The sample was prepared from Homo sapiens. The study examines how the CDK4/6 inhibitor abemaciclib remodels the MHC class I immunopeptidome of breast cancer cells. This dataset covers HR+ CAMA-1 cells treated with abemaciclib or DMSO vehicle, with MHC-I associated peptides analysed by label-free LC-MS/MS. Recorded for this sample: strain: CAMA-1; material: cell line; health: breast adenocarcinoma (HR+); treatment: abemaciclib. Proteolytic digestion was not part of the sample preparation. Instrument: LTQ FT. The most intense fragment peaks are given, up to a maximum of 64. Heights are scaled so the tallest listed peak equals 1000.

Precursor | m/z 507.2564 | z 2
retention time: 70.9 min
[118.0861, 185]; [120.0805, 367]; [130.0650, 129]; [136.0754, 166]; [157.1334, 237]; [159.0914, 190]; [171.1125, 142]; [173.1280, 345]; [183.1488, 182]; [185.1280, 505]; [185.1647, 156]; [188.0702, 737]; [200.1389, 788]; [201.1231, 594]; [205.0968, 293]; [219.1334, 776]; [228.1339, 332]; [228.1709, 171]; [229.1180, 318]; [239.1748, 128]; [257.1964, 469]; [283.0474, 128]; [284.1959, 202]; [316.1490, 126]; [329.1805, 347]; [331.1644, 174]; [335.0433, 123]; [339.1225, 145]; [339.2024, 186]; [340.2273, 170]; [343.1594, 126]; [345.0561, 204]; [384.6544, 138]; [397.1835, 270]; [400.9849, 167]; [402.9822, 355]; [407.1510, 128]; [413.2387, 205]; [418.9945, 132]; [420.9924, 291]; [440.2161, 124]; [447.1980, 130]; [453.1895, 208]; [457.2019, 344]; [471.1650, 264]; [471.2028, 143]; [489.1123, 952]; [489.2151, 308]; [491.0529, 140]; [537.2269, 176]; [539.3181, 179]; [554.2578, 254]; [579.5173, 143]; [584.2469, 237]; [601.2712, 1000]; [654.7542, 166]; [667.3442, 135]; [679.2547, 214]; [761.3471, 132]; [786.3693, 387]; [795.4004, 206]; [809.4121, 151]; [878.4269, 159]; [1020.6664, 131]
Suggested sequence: IAVEPGNQW
ID confidence: 95%
Theoretical neutral mass: 1012.4978 Da; Mass error: +0.4 ppm; Backbone bonds with an ion: 5 of 8; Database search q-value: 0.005; Protein: Pleiotropic regulator 1 (PLRG1, O43660); Residues: 210-218; Protein's organism: Homo sapiens; Precursor neutral mass: 1012.498 Da
Assigned peaks:
- 601.2712: y5
- 185.1280: b2
- 205.0968: y1
- 584.2469: y5-NH3
- 157.1334: a2
- 413.2387: b4
- 284.1959: b3
- 159.0914: Imm-W
- 809.4121: b8
- 447.1980: y3
Likely co-fragmented peptide: NLDNPIQTV, charge 2, m/z 507.27; its peaks: y1 118.0861, y2 219.1334, b2 228.1339, b3 343.1594, b4 457.2019, b5 554.2578, b6 667.3442, b7 795.4004